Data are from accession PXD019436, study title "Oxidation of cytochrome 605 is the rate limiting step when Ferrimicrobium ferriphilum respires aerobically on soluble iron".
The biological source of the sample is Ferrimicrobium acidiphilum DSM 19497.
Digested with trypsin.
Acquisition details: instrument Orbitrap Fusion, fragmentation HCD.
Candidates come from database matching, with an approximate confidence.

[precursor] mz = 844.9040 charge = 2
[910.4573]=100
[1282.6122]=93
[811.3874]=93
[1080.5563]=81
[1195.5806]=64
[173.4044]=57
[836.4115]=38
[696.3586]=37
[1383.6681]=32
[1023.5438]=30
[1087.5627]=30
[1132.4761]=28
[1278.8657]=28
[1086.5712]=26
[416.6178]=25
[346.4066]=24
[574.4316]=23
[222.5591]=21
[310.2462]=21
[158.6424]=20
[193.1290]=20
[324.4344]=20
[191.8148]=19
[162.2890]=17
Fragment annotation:
y6	696.3586
y7	811.3874
y8	910.4573
y9	1023.5438
y10	1080.5563
y11	1195.5806
y12	1282.6122
y13	1383.6681
Best candidate: FSATSDGLVDSSDLFK
Estimated probability: 99%
PTMs: none
Formula: C74H113N17O28
Precursor mass error: -0.4 ppm
Matched intensity: 56%
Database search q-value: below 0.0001
Species: Ferrimicrobium acidiphilum
Cleavage: one end was not made by the enzyme
Order taken from the database: F1-A3, S11-K16